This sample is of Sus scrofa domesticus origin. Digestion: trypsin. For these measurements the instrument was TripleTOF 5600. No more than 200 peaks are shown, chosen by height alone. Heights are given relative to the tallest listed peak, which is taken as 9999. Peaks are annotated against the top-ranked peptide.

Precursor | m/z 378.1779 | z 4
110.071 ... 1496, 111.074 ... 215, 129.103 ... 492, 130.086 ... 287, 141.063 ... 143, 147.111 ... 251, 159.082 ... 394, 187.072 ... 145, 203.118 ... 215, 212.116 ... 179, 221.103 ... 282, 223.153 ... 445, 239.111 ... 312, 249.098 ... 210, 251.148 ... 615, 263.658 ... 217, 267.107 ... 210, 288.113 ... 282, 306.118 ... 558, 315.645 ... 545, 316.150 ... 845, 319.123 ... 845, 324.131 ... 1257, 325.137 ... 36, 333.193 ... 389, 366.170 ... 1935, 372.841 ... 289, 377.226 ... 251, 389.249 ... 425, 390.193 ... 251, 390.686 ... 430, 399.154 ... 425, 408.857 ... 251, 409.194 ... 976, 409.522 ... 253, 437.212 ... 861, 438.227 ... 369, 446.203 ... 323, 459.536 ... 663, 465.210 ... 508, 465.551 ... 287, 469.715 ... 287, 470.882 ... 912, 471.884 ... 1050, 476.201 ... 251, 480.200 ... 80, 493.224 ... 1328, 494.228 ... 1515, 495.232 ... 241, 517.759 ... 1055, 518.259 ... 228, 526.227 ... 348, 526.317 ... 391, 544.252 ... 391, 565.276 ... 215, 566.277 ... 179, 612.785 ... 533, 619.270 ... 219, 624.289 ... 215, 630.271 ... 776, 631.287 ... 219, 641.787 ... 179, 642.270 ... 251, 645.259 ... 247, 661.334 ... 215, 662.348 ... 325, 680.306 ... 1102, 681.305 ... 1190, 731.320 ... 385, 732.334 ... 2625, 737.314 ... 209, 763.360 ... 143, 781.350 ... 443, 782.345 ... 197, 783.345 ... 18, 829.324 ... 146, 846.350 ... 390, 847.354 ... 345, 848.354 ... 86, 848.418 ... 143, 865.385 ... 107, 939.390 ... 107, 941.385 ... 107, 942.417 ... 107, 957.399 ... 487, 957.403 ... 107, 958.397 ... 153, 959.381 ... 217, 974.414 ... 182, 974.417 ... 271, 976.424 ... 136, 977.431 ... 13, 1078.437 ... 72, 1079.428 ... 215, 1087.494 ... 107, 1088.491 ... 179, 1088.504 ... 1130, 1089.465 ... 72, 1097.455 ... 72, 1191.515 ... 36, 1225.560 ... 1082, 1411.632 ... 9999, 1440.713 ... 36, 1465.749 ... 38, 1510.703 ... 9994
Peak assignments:
147.111,y1
333.193,y2
493.224,y3
630.271,y4
315.645,y4^2+
731.320,y5
366.170,y5^2+
846.350,y6
974.414,y7
1087.494,y8
544.252,y8^2+
612.785,y9^2+
408.857,y9^3+
470.882,y11^3+
390.193,b7^2+
130.086,y1-17
476.201,y3-17
829.324,y6-17
957.399,y7-17
129.103,a2
110.071,H immonium
111.074,H immonium 13C
847.354,y6 13C
848.354,y6 13C2
958.397,y7-17 13C
Peptide call: VGEHLQDTHC(cam)WK [firm, 99%]
Monoisotopic mass: 1508.6830 Da
Explained intensity: 20%
Backbone bonds with an ion: 10 of 11
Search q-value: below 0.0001
Measured neutral mass: 1508.682 Da
Residues the ladder does not order: G2-E3